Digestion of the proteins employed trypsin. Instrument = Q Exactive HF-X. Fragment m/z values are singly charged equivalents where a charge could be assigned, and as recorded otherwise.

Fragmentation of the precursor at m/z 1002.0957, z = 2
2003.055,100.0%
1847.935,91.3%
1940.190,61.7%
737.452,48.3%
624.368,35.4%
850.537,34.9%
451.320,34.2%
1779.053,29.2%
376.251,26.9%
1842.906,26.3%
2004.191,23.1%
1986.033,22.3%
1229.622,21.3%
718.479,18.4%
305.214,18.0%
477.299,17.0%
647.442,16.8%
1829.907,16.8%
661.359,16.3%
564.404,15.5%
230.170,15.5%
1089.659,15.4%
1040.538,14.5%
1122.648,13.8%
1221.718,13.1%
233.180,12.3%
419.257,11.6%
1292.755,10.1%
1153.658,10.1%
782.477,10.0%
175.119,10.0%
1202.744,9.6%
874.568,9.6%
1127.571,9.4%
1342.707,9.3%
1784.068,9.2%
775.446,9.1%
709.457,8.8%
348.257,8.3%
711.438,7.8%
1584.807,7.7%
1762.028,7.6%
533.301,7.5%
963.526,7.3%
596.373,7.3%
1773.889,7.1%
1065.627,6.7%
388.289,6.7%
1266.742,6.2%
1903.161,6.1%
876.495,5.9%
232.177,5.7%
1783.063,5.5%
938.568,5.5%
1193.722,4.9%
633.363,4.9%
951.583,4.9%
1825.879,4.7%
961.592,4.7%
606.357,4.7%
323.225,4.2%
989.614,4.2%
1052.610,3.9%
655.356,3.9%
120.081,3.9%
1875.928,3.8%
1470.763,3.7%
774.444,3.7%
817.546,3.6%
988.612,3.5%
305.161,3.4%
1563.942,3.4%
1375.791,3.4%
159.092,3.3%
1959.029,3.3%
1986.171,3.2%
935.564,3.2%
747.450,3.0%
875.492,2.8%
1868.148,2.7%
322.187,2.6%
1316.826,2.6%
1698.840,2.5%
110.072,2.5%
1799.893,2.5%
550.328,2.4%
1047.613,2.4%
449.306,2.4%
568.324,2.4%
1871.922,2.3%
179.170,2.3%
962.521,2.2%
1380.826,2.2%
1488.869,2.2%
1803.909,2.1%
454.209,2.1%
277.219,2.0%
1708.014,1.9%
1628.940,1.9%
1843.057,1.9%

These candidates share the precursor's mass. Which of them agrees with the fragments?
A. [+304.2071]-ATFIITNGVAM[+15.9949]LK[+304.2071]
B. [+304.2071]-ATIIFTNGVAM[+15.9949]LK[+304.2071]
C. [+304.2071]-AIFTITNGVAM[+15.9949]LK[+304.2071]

A, sequence [+304.2071]-ATFIITNGVAM[+15.9949]LK[+304.2071].

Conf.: high, 99%
Marked peaks:
- b4, 737.45
- b3, 624.37
- b5, 850.54
- y1, 451.32
- b1, 376.25
- y4-CH4SO, 718.48
- cleaved tag, 305.21
- b2, 477.30
- y3-CH4SO, 647.44
- y2, 564.40
- y8-CH4SO, 1089.66
- b8, 1122.65
- b9, 1221.72
- b10, 1292.76
- y8, 1153.66
- y4, 782.48
- y9-CH4SO, 1202.74
- y6-CH4SO, 874.57
- a4, 709.46
- a1, 348.26
- y3, 711.44
- a3, 596.37
- b7, 1065.63
- y9, 1266.74
- y6, 938.57
- a9, 1193.72
- b6, 951.58
- b3-H2O, 606.36
- y7-CH4SO iso1, 989.61
- y7, 1052.61
- F immonium, 120.08
- y5-CH4SO, 817.55
- y7-CH4SO, 988.61
- y12-CH4SO, 1563.94
- b11-CH4SO, 1375.79
- b7-H2O, 1047.61
- a2, 449.31
- y8-H2O^2, 568.32
- b12-CH4SO, 1488.87